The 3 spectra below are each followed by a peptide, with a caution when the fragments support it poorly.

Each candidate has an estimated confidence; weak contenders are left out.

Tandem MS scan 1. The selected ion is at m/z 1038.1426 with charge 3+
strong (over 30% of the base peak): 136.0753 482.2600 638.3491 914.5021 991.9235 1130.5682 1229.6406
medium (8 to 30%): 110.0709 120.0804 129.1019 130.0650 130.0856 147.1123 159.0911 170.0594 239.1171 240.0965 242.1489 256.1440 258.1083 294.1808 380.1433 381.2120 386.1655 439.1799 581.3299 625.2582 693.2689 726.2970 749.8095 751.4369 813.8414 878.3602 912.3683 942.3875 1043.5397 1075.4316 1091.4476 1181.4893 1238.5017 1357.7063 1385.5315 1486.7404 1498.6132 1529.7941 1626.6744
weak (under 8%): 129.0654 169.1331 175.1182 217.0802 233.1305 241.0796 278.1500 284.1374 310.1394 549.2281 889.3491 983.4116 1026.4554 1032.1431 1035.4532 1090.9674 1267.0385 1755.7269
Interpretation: WPPDETGEYYM[Oxidation]LQEQVSEYLGVTSFK (0.70); else PWPDETGEYYM[Oxidation]LQEQVSEYLGVTSFK (0.30)
The order of two neighbouring residues is in doubt.
Ion assignments, taking the likeliest candidate: 147.1123 y1, 294.1808 y2, 381.2120 y3, 482.2600 y4, 581.3299 y5, 638.3491 y6, 751.4369 y7, 914.5021 y8, 1043.5397 y9, 1130.5682 y10, 1229.6406 y11, 1357.7063 y12, 1486.7404 y13, 284.1374 b2, 625.2582 b5, 912.3683 b8, 1075.4316 b9, 1238.5017 b10, 1385.5315 b11, 1498.6132 b12, 1626.6744 b13, 1755.7269 b14, 129.1019 y1-H2O, 130.0856 y1-NH3, 256.1440 a2, 1032.1431 parent-H2O³⁺, 217.0802 int(SE), 240.0965 int(QE-H2O), 242.1489 int(LQ), 258.1083 int(QE), 310.1394 int(PPD), 380.1433 int(SEY), 386.1655 int(QEQ), 439.1799 int(PPDE), 120.0804 Imm-F, 136.0753 Imm-Y, 159.0911 Imm-W

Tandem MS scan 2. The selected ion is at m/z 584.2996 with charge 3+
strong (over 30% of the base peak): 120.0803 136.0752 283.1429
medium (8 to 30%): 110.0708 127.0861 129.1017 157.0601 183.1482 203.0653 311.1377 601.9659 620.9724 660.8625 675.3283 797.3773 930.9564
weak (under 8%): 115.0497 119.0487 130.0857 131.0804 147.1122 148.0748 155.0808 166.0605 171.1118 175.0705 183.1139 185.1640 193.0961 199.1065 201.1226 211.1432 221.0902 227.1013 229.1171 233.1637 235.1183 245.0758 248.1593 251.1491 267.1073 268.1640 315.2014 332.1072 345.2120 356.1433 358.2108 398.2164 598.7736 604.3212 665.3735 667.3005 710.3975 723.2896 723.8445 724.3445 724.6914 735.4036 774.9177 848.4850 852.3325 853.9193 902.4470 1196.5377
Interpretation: SDEVIDLMIKEYPAK (0.99)
Elemental formula: C78H127N17O26S | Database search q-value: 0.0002 | Residues whose order the peaks leave open: S1-D2, D6-M8, K10-Y12, P13-A14
Ion assignments: 147.1122 y1, 315.2014 y3, 735.4036 y6, 848.4850 y7, 604.3212 y10²⁺, 660.8625 y11²⁺, 710.3975 y12²⁺, 774.9177 y13²⁺, 203.0653 b2, 332.1072 b3, 129.1017 y1-H2O, 130.0857 y1-NH3, 201.1226 y2-NH3, 175.0705 a2, 136.0752 Imm-Y

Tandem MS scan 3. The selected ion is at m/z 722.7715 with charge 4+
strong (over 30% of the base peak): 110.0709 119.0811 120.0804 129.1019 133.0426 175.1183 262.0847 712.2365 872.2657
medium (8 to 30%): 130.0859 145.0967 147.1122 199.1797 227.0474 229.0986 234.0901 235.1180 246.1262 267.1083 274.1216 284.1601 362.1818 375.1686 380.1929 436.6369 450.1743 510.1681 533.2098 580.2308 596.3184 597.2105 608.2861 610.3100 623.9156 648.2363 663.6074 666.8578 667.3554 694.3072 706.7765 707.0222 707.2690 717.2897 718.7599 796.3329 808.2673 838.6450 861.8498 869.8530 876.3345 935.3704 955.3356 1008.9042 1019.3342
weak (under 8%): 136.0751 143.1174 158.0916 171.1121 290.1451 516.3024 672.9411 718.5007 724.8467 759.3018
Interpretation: TC[Carbamidomethyl]IIC[Carbamidomethyl]GQPHHEEEM[Oxidation]MFC[Carbamidomethyl]DM[Oxidation]C[Carbamidomethyl]DR (0.55); else TC[Carbamidomethyl]IIC[Carbamidomethyl]GQPHHEEEMM[Oxidation]FC[Carbamidomethyl]DM[Oxidation]C[Carbamidomethyl]DR (0.45)
The fragments leave the site open.
Ion assignments, taking the likeliest candidate: 175.1183 y1, 290.1451 y2, 450.1743 y3, 597.2105 y4, 712.2365 y5, 872.2657 y6, 436.6369 y6²⁺, 1019.3342 y7, 510.1681 y7²⁺, 838.6450 y19³⁺, 876.3345 y20³⁺, 262.0847 b2, 375.1686 b3, 796.3329 b13²⁺, 869.8530 b14²⁺, 580.2308 b14³⁺, 935.3704 b15²⁺, 623.9156 b15³⁺, 1008.9042 b16²⁺, 672.9411 b16³⁺, 158.0916 y1-NH3, 533.2098 y4-CH4SO, 648.2363 y5-CH4SO, 808.2673 y6-CH4SO, 955.3356 y7-CH4SO, 234.0901 a2, 235.1180 int(PH), 246.1262 int(C[Carbamidomethyl]I-CO), 267.1083 int(HE), 274.1216 int(C[Carbamidomethyl]I), 759.3018 int(PHHEEE), 110.0709 Imm-H, 120.0804 Imm-F, 133.0426 Imm-C(cam)

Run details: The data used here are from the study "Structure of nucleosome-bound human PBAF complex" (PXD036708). The sample was prepared from Homo sapiens. Sample details: strain: Expi293F; material: purified recombinant PBAF complex bound to acetylated nucleosome; treatment: DSS cross-linking with ADP-BeF3. Digestion protease: trypsin. Spectra were recorded on Q Exactive using HCD fragmentation.